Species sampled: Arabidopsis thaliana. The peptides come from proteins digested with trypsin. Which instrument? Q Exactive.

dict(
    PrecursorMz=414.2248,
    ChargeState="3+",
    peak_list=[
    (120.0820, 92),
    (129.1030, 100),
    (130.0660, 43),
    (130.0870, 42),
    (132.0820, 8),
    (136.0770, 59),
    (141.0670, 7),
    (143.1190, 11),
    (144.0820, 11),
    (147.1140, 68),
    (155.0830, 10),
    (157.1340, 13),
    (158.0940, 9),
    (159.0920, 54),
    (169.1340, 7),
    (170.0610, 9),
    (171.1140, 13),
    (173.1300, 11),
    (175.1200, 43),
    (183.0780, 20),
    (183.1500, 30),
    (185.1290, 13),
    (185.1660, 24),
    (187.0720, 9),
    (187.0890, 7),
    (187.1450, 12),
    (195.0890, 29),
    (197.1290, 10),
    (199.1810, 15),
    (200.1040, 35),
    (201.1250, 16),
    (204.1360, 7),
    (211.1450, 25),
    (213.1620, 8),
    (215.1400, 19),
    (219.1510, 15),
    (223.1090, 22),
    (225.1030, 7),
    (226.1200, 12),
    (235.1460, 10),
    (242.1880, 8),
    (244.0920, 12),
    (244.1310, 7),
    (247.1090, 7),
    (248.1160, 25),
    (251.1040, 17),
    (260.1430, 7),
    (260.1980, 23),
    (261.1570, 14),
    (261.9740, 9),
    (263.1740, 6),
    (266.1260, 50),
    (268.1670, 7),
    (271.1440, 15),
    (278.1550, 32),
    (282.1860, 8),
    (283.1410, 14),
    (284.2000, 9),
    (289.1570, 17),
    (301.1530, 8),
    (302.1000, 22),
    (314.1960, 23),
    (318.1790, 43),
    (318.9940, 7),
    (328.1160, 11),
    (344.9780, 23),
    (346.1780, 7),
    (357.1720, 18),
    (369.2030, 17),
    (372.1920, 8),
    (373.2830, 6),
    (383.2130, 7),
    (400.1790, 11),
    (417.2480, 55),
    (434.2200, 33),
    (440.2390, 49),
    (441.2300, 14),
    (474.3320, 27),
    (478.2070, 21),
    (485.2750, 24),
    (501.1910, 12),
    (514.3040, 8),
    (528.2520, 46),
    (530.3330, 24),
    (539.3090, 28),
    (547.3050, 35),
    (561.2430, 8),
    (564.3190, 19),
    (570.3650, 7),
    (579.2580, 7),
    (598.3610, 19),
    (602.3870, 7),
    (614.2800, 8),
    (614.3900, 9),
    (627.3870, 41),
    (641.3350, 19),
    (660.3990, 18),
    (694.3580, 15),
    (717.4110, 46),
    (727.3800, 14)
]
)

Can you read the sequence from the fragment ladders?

The neutral mass of the precursor (m/z 414.2248, 3+) is 1239.653 Da.

With water plus a proton (19.018) as the starting point, the y ladder from the C-terminus reads:
y1 147.1140: +128.0962 = K
y2 261.1570: +114.0430 = N
y3 318.1790: +57.0220 = G
y4 417.2480: +99.0690 = V
y5 530.3330: +113.0850 = L/I
y6 627.3870: +97.0540 = P
Beyond the last y ion, up to the whole peptide (MH+): 613.27 = a stretch of undetermined residues

Beginning at a proton (1.007), read the b ions from the N-terminus:
b2 200.1040: +199.0967 = maybe A + Q; order not shown
b3 271.1440: +71.0400 = A
b5 501.1910: +230.0470 = a gap consistent with D + D
b6 614.2800: +113.0890 = L/I

Together the steps give <gap 199.0967>A<gap 230.0470>LPLVGNK, with each open stretch written as its mass. L stands for leucine or isoleucine, which have the same mass.

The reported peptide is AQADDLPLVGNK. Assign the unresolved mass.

Gap 199.0967 -> AQ (199.096)
Gap 230.0470 -> DD (230.054)
Calculated mass 1239.646 Da; observed 1239.653 Da.

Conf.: 0.99
Explained peaks: [(129.10, "y1-H2O"), (130.09, "y1-NH3"), (147.11, "y1"), (183.08, "b2-NH3"), (200.10, "b2"), (244.13, "y2-NH3"), (261.16, "y2"), (271.14, "b3"), (301.15, "y3-NH3"), (302.10, "internal-ADD"), (314.20, "y6^2"), (318.18, "y3"), (417.25, "y4"), (501.19, "b5"), (530.33, "y5"), (614.28, "b6"), (627.39, "y6")]